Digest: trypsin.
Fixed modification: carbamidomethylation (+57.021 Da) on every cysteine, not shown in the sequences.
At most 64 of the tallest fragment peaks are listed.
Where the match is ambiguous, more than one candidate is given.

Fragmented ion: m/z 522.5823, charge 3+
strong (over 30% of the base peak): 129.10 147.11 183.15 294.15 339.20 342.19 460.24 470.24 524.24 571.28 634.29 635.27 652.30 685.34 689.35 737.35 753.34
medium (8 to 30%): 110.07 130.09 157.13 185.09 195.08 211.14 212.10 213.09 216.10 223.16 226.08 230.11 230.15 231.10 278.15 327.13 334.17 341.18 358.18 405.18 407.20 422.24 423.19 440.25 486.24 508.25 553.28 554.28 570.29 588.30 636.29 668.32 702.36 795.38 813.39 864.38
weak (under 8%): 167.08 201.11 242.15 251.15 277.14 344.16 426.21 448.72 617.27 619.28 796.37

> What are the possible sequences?
MPIQTNQTQTEM[Oxidation]K (probable, 90%) / PMIQTNQTQTEM[Oxidation]K (unlikely, 5%)

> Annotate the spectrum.
147.11 y1, 294.15 y2, 423.19 y3, 524.24 y4, 652.30 y5, 753.34 y6, 342.19 b3, 470.24 b4, 571.28 b5, 685.34 b6, 813.39 b7, 129.10 y1-H2O, 130.09 y1-NH3, 230.15 y2-CH4SO, 405.18 y3-H2O, 460.24 y4-CH4SO, 588.30 y5-CH4SO, 634.29 y5-H2O, 635.27 y5-NH3, 689.35 y6-CH4SO, 864.38 y7-NH3, 553.28 b5-H2O, 668.32 b6-NH3, 795.38 b7-H2O, 796.37 b7-NH3, 201.11 a2, 183.15 int PI-CO, 211.14 int PI, 212.10 int QT-H2O, 213.09 int TE-H2O, 216.10 int TN, 230.11 int QT, 231.10 int TE, 242.15 int IQ, 339.20 int PIQ, 344.16 int QTN, 440.25 int PIQT

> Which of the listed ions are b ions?
b3, b4, b5, b6 and b7.

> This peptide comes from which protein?
SPOR domain-containing protein (F7218_00255, A0A7K1NY59, Helicobacter pylori), residues 107 to 119 (other genes whose proteins hold it: 5).

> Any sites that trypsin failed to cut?
None were missed.